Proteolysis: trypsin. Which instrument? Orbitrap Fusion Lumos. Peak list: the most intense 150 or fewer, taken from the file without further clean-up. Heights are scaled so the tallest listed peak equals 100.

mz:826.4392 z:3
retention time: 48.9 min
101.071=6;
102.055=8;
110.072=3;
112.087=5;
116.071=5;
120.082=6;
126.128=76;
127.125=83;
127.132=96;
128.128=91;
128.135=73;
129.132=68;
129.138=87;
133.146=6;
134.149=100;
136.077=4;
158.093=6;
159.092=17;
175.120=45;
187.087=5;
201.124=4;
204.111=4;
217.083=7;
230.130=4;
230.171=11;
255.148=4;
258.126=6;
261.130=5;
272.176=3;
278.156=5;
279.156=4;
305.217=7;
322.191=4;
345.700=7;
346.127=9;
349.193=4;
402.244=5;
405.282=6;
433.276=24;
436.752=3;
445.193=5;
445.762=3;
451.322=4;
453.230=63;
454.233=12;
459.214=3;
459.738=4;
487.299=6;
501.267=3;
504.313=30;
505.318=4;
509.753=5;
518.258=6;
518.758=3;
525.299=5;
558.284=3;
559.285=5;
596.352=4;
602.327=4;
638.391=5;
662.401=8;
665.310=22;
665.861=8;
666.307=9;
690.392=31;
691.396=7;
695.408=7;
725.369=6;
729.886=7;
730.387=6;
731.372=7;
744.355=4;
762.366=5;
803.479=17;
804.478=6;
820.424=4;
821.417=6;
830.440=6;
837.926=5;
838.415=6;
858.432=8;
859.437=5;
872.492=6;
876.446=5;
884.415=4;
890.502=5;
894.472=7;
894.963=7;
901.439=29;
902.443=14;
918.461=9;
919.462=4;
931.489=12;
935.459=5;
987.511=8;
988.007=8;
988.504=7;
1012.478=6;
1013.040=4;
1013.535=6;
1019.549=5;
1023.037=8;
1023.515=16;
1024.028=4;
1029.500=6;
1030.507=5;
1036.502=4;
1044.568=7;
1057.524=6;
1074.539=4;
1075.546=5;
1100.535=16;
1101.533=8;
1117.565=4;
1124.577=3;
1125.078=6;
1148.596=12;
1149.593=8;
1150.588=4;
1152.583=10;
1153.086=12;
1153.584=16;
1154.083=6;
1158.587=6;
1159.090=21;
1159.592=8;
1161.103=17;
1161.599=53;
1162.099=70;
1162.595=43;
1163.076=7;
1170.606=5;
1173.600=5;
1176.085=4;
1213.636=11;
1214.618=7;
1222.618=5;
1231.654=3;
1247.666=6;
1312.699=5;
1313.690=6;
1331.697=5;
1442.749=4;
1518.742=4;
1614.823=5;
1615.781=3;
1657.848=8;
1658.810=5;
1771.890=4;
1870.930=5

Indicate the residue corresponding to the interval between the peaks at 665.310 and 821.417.
The observed gap, 156.107, agrees with the residue mass of arginine (R), 156.101.

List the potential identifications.
(tmtpro)-QAWLSEEVLAQPRPDMFR
Assignment confidence: near certain

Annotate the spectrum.
reporter ion (134.149), reporter ion (127.132), reporter ion (128.128), reporter ion (129.138), reporter ion (127.125), reporter ion (126.128), reporter ion (128.135), reporter ion (129.132), y3 (453.230), y1 (175.120), b3 (690.392), b2 (504.313), y7-NH3 (901.439), b1 (433.276), y5 (665.310), Imm-W (159.092), b4 (803.479), y9-NH3 (1100.535), y7-NH3 iso1 (902.443), y3 iso1 (454.233), b7 (1148.596), y10-NH3 (1213.636), y7 (918.461), internal SEE (346.127), y16++ iso1 (988.007), y16++ (987.511), y9-NH3 iso1 (1101.533), Imm-E (102.055), y17++ (1023.037), a3 (662.401), internal SE (217.083), y16++ iso2 (988.504), y15++ (894.472), cleaved tag (305.217), b3 iso1 (691.396), y12++ (729.886), b4 iso1 (804.478), reporter ion (133.146), y6 (821.417), internal AW (258.126), a1 (405.282), y8-NH3 (1029.500), b15++ iso1 (1013.535), b8 (1247.666), y1-NH3 (158.093), Imm-F (120.082), b5-H2O (872.492), y12++ iso1 (730.387), Imm-Q (101.071), Imm-R-NH3 (112.087), b6 (1019.549), internal SEEV (445.193), y14++ (837.926), y9++ (559.285), b5 (890.502), y8-NH3 iso1 (1030.507), y11-NH3 (1312.699), y7 iso1 (919.462), internal PRPDMF (744.355), y2 (322.191), y9 (1117.565), y7++ (459.738), b2 iso1 (505.318), internal AW-CO (230.130), precursor-H2O+++ (820.424), internal LS (201.124), b15++ (1013.040), internal LSEE (459.214)
Looks chimeric with: (tmtpro)-WNTDNTLGTEITVEDQLAR, 3+, precursor 827.43. Ions: y4 (487.299), y5 (602.327), y6 (731.372), y7 (830.440), y8 (931.489), b5 (935.459), b6 (1036.502), y9 (1044.568), b7 (1149.593)